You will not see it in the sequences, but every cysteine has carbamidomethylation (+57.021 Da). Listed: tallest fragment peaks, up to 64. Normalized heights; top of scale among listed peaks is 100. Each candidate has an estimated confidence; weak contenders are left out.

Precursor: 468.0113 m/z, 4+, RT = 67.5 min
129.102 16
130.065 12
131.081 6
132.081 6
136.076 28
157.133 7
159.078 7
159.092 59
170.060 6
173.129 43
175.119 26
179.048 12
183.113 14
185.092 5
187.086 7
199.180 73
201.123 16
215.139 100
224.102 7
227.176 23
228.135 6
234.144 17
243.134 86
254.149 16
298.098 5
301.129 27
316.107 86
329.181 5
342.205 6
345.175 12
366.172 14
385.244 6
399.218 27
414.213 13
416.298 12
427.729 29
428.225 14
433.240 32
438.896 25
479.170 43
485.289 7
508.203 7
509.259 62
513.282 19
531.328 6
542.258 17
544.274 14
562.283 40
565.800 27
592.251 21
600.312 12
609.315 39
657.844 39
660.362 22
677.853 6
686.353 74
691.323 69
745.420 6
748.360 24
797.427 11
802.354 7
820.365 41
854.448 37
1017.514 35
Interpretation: IIASIGPSIYGHEDIKR
Estimated probability: 99%
Modified residues: none; Chemical formula: C84H137N23O25; Backbone bonds with an ion: 13 of 16; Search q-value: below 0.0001; Protein match: DNA replication licensing factor MCM2 (NEMVEDRAFT_v1g191344, A7SMI2); Position in protein: 401-417; Species: Nematostella vectensis; Stretches of unproven order: A3-S4, I15-K16
Annotated peaks:
129.102 16 ?
130.065 12 ?
131.081 6 ?
132.081 6 ?
136.076 28 Y immonium
157.133 7 ?
159.078 7 ?
159.092 59 ?
170.060 6 ?
173.129 43 ?
175.119 26 y1
179.048 12 ?
183.113 14 ?
185.092 5 ?
187.086 7 ?
199.180 73 a2
201.123 16 ?
215.139 100 ?
224.102 7 ?
227.176 23 b2
228.135 6 ?
234.144 17 ?
243.134 86 ?
254.149 16 ?
298.098 5 ?
301.129 27 ?
316.107 86 ?
329.181 5 internal ASIG
342.205 6 ?
345.175 12 ?
366.172 14 ?
385.244 6 b4
399.218 27 y6++
414.213 13 ?
416.298 12 y3
427.729 29 y7++
428.225 14 ?
433.240 32 ?
438.896 25 y11+++
479.170 43 ?
485.289 7 ?
508.203 7 ?
509.259 62 y8++
513.282 19 ?
531.328 6 y4
542.258 17 ?
544.274 14 ?
562.283 40 ?
565.800 27 y9++
592.251 21 ?
600.312 12 y10-H2O++
609.315 39 y10++
657.844 39 y11++
660.362 22 y5
677.853 6 ?
686.353 74 y12++
691.323 69 ?
745.420 6 ?
748.360 24 ?
797.427 11 y6
802.354 7 ?
820.365 41 ?
854.448 37 y7
1017.514 35 y8

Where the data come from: Organism: Nematostella vectensis. Digestion was done with trypsin. Note that the data were acquired on Q Exactive with HCD fragmentation.